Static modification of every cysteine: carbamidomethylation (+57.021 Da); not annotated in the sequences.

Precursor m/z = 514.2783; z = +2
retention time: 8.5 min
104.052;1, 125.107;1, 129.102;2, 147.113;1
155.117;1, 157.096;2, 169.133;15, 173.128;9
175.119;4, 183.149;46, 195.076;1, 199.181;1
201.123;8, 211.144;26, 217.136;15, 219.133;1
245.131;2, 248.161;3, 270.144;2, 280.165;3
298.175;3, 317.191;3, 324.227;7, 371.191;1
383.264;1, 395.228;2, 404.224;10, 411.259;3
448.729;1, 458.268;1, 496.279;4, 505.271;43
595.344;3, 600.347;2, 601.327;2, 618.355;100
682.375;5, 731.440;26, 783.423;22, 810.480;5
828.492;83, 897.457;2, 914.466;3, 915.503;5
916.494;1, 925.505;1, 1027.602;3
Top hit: IMTSVTFTK
Posterior probability: 99%
Runners-up: none found
Modified residues: none | Monoisotopic mass: 1026.5420 Da | Backbone bonds with an ion: 8 of 8
Peak assignments:
* 147.11 = y1
* 248.16 = y2
* 395.23 = y3
* 496.28 = y4
* 595.34 = y5
* 298.18 = y5++
* 682.38 = y6
* 783.42 = y7
* 914.47 = y8
* 245.13 = b2
* 129.10 = y1-H2O
* 448.73 = y8-H2O++
* 217.14 = a2
* 505.27 = prec-H2O++
* 104.05 = imm M

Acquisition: Protein digestion was performed with trypsin. Run on Orbitrap Fusion Lumos.